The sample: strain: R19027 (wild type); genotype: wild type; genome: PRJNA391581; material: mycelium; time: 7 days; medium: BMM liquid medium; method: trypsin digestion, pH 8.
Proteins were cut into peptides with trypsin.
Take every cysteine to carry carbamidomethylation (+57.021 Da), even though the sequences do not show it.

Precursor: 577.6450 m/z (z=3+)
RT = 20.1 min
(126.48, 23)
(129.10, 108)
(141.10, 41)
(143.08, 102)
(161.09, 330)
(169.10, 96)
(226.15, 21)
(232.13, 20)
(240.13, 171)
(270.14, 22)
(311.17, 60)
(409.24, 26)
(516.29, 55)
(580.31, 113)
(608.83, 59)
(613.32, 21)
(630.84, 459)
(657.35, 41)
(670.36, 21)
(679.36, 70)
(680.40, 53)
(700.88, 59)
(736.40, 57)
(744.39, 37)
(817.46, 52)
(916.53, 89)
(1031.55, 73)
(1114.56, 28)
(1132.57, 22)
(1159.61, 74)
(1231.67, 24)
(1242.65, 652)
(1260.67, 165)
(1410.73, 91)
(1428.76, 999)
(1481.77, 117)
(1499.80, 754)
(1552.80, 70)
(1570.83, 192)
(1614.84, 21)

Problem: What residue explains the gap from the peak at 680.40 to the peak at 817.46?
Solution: The spacing comes out at 137.06. That corresponds to histidine (H), residue mass 137.06.

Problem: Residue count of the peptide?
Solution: It has 17 residues.

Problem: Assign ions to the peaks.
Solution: 1428.76 is b(13); 1499.80 is b(14); 1242.65 is b(11)-H2O; 630.84 is b(11)++; 161.09 is y(2); 1570.83 is b(15); 240.13 is int PAA; 1260.67 is b(11); 1481.77 is b(14)-H2O; 580.31 is b(10)++; 143.08 is y(2)-H2O; 169.10 is int PA; 916.53 is b(8); 679.36 is b(12)++; 311.17 is int PAAA; 516.29 is b(9)++; 680.40 is b(6); 817.46 is b(7); 141.10 is int PA-CO; 409.24 is b(7)++; 1132.57 is y(12)-H2O; 270.14 is int TPA; 670.36 is b(12)-H2O++; 226.15 is b(2); 232.13 is y(3)

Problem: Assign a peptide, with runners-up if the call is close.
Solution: KPVQQVHVDQTPAAAAA
Est. probability: 99%

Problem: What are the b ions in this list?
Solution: b2, b6, b7, b8, b9, b10, b11, b12, b13, b14 and b15.

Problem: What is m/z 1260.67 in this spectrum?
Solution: The ion at m/z 1260.67 is b(11), corresponding to the first 11 residues (KPVQQVHVDQT), charge 1+.

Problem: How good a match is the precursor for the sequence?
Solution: Calc. m/z 577.6443, error +1.2 ppm.